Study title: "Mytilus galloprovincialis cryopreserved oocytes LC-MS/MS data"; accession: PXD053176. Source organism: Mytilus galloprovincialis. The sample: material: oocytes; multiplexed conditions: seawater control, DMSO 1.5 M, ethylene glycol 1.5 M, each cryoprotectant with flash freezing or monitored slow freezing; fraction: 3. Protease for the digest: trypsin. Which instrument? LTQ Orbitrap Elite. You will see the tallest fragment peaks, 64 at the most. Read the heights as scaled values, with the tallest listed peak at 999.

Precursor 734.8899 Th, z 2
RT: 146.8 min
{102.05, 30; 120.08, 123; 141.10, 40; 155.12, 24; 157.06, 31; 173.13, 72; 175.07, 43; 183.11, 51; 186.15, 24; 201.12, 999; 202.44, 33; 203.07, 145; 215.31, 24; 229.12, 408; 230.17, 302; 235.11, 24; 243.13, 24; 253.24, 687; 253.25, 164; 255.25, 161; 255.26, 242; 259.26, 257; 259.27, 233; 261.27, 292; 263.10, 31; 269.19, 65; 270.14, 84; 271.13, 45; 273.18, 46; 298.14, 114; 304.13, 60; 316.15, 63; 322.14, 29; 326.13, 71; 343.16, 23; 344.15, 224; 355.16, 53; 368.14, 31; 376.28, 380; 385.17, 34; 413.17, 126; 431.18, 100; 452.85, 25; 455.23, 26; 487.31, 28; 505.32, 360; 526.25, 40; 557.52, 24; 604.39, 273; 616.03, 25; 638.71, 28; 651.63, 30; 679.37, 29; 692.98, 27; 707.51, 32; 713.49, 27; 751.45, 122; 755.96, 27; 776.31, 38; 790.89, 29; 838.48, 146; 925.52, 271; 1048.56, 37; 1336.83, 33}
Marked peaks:
mz,ion
102.05,imm(E)
120.08,imm(F)
157.06,int. SS-H2O
175.07,int. SS
201.12,a2
203.07,int. DS
229.12,b2
230.17,tag ion
235.11,int. SF
304.13,int. SSF-H2O
316.15,a3
322.14,int. SSF
326.13,b3-H2O
344.15,b3
376.28,y1
413.17,b4-H2O
431.18,b4
487.31,y2-H2O
505.32,y2
526.25,b5-H2O
604.39,y3
751.45,y4
838.48,y5
925.52,y6
Putative peptide: DLDSLSSFVEK[TMT6plex]
Reliability: 99%
Calculated mass: 1467.7660 Da
Precursor mass error: -0.5 ppm
Share of listed intensity explained: 57%
Cleavages seen: 9 of 10
From protein: Thioredoxin domain-containing protein 5 (MGAL_10B041593, A0A8B6BT38)
Protein positions: 496-506